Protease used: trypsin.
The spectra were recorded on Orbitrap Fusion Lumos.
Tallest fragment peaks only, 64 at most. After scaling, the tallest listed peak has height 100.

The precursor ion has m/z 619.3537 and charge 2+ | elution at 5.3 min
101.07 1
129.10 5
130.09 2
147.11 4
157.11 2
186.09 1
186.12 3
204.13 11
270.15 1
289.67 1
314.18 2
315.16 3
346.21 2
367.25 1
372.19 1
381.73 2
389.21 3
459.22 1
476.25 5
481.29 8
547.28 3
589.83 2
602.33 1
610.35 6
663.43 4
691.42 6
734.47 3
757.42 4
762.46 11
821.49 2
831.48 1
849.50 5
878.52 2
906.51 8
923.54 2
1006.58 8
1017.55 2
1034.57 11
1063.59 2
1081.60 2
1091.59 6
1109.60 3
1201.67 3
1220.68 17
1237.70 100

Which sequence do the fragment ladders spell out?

In neutral form, the 2+ precursor at m/z 619.3537 has a mass of 1236.693 Da.

From the C-terminus, the y series, with water plus one proton (19.018) as its origin:
y1 147.11: +128.09 = K
y2 204.13: +57.02 = G
y4 389.21: +185.08 = a gap that may be A + N, or G + Q (this step gives no order)
y5 476.25: +87.04 = S
y6 547.28: +71.03 = A
y8 757.42: +210.14 = a gap that may be L/I + P (this step gives no order)
y 1081.60: +324.18 = an unread stretch
Interval from the last y ion to the full peptide (MH+): 156.10 = R

b-ion ladder, read starting at the N-terminus, from a single proton (1.007):
b 367.25: +366.24 = an unread stretch
b 481.29: +114.04 = N
b 691.42: +210.13 = a gap that may be L/I + P (this step gives no order)
b 762.46: +71.04 = A
b 849.50: +87.04 = S
b 906.51: +57.01 = G
b 1034.57: +128.06 = Q
b 1091.59: +57.02 = G
Gap from the last b ion to MH+ - H2O: 128.10 = K

Between the cleavages of b 367.25 and y 1081.60, by the precursor mass: 210.14 = a gap that may be L/I + P (this step gives no order)

Sequence with mass gaps: R[210.14 Da]N[210.13 Da]ASGQGK.

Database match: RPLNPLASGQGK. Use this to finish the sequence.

- PL: calculated 210.137, observed 210.14
- PL: calculated 210.137, observed 210.13
Total: 1236.694 Da calculated, 1236.693 Da from the precursor.

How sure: near certain
Fragment assignments: 147.11 is y_1; 204.13 is y_2; 389.21 is y_4; 476.25 is y_5; 547.28 is y_6; 757.42 is y_8; 1081.60 is y_11; 367.25 is b_3; 481.29 is b_4; 691.42 is b_6; 346.21 is b_6++; 762.46 is b_7; 381.73 is b_7++; 849.50 is b_8; 906.51 is b_9; 1034.57 is b_10; 1091.59 is b_11; 129.10 is y_1-H2O; 130.09 is y_1-NH3; 186.12 is y_2-H2O; 314.18 is y_3-H2O; 315.16 is y_3-NH3; 372.19 is y_4-NH3; 459.22 is y_5-NH3; 1063.59 is y_11-H2O; 831.48 is b_8-H2O; 1017.55 is b_10-NH3; 663.43 is a_6; 734.47 is a_7; 821.49 is a_8; 878.52 is a_9; 1006.58 is a_10; 610.35 is precursor-H2O++; 1237.70 is precursor; 186.09 is int. GQ; 101.07 is imm Q